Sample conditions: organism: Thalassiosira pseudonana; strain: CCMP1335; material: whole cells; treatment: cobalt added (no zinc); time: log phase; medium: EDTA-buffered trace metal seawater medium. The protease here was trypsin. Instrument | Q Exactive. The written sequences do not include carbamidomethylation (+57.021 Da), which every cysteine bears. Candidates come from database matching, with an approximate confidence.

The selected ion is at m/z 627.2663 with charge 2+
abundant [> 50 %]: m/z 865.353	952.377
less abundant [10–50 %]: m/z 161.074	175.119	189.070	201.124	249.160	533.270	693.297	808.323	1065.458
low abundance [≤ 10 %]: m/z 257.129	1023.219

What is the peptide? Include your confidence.
  GMLSGDCTQER - very high, 99%

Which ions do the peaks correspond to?
175.119 → y1
533.270 → y4
693.297 → y5
808.323 → y6
865.353 → y7
952.377 → y8
1065.458 → y9
189.070 → b2
161.074 → a2
201.124 → internal-LS

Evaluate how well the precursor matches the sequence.
Theoretical m/z = 627.2661, thus error = +0.3 ppm.

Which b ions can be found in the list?
b2.

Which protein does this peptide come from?
Fucoxanthin chlorophyll a/c protein 8 (Lhcf8, B8C261, Thalassiosira pseudonana), residues 95 to 105 (not unique: other genes encoding it, 1).

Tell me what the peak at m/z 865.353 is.
m/z 865.353 = y7; the last 7 residues (GDCTQER), charge 1+.